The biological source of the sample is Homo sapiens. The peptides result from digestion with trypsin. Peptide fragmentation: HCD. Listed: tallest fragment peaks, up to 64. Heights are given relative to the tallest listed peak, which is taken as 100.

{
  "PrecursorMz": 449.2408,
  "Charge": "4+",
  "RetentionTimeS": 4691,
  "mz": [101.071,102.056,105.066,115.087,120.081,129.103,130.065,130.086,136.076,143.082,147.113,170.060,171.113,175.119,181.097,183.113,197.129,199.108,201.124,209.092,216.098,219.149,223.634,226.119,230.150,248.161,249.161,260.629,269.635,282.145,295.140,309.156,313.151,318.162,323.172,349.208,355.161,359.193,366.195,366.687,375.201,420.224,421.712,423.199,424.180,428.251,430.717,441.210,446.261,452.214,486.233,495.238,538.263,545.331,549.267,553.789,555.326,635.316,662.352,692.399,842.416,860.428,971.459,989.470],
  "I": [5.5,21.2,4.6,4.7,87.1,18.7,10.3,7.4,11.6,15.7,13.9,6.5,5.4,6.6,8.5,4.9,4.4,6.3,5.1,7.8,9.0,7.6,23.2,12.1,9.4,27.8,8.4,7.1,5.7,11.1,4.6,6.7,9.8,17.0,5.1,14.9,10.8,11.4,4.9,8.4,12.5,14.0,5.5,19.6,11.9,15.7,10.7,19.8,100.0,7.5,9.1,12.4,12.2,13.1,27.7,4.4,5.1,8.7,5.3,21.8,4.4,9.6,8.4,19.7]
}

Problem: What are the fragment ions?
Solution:
147.113	y1+
248.161	y2+
349.208	y3+
446.261	y4+
223.634	y4++
545.331	y5+
692.399	y6+
226.119	b2+
313.151	b3+
441.210	b4+
538.263	b5+
635.316	b6+
860.428	b8+
989.470	b9+
129.103	y1-H2O+
130.086	y1-NH3+
230.150	y2-H2O+
428.251	y4-H2O+
209.092	b2-NH3+
295.140	b3-H2O+
423.199	b4-H2O+
424.180	b4-NH3+
842.416	b8-H2O+
971.459	b9-H2O+
101.071	a1+
171.113	internal PT-CO
181.097	internal PT-H2O
197.129	internal VP
199.108	internal PT
216.098	internal SQ
323.172	internal QPP
355.161	internal PQE
420.224	internal QPPP
452.214	internal PPQE
549.267	internal PPPQE
662.352	internal PPPQEI
102.056	imm. E
120.081	imm. F

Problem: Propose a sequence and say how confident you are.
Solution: QPSQPPPQEIFVPTTK
Posterior probability: 90%
Also possible: PQSQPPPQEIFVPTTK, probability 5%
The order of two neighbouring residues is in doubt.

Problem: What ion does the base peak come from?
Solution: The peak at m/z 446.261 is y4+: the last 4 residues (PTTK), charge 1+.

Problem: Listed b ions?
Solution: b2, b3, b4, b5, b6, b8 and b9.

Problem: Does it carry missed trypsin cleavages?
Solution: No missed sites.